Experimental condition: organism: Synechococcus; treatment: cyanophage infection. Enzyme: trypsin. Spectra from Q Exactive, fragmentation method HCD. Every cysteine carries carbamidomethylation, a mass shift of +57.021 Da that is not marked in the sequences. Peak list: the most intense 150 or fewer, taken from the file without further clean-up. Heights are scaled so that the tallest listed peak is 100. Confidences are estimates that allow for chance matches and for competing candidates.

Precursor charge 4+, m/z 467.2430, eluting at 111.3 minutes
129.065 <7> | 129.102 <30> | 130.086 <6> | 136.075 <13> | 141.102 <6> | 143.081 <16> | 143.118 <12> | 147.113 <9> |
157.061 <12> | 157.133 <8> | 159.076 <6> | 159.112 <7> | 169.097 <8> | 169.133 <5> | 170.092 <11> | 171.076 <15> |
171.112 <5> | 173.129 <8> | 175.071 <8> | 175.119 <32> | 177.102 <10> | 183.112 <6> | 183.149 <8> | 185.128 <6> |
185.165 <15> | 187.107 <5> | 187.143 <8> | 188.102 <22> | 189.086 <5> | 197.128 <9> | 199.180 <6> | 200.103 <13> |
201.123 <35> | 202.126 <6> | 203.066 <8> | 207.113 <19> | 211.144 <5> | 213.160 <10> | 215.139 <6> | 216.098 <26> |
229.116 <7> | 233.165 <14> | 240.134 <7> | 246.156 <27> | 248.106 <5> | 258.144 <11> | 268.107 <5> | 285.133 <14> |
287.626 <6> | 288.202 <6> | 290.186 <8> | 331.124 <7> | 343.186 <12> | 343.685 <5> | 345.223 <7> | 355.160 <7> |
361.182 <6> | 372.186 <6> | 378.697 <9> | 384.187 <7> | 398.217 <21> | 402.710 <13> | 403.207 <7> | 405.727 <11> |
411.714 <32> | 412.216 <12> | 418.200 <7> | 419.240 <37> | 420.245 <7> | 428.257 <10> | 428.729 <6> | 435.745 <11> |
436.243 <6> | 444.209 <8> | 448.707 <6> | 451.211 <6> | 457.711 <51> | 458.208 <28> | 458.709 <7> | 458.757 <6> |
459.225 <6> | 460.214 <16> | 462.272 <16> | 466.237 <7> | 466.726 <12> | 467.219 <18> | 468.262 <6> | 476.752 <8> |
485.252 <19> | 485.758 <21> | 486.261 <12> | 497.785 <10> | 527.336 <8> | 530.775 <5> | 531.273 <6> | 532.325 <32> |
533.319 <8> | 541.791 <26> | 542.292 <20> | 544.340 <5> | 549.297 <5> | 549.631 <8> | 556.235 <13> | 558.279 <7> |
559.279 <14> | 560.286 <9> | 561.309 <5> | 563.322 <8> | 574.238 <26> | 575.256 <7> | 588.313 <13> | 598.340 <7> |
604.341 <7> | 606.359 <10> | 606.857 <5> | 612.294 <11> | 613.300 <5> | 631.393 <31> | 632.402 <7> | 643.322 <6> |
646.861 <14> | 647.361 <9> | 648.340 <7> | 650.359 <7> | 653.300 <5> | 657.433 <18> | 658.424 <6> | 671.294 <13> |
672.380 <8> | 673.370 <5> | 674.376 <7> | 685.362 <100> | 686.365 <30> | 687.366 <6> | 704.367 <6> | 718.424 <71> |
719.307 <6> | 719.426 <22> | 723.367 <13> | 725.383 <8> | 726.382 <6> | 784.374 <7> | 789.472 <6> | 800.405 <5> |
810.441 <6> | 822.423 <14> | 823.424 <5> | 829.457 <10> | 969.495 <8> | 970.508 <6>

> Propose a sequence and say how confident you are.
SDQKDPLLFHPNEVAR (confidence 0.99)

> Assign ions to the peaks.
175.119 y1, 246.156 y2, 345.223 y3, 588.313 y5, 685.362 y6, 343.186 y6++, 822.423 y7, 411.714 y7++, 969.495 y8, 485.252 y8++, 541.791 y9++, 598.340 y10++, 646.861 y11++, 704.367 y12++, 203.066 b2, 331.124 b3, 459.225 b4, 574.238 b5, 287.626 b5++, 671.294 b6, 784.374 b7, 402.710 y7-H2O++, 403.207 y7-NH3++, 556.235 b5-H2O, 653.300 b6-H2O, 384.187 b7-NH3++, 175.071 a2, 372.186 int DQK, 398.217 int LFH, 343.685 y6++ 13C, 412.216 y7++ 13C, 542.292 y9++ 13C, 647.361 y11++ 13C, 686.365 y6 13C, 687.366 y6 13C2, 823.424 y7 13C

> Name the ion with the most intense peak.
m/z 685.362 is y6: the last 6 residues (PNEVAR), charge 1+.

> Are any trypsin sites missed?
It contains 1, located after K4.

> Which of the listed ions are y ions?
y1, y2, y3, y5, y6, y7, y8, y9, y10, y11 and y12.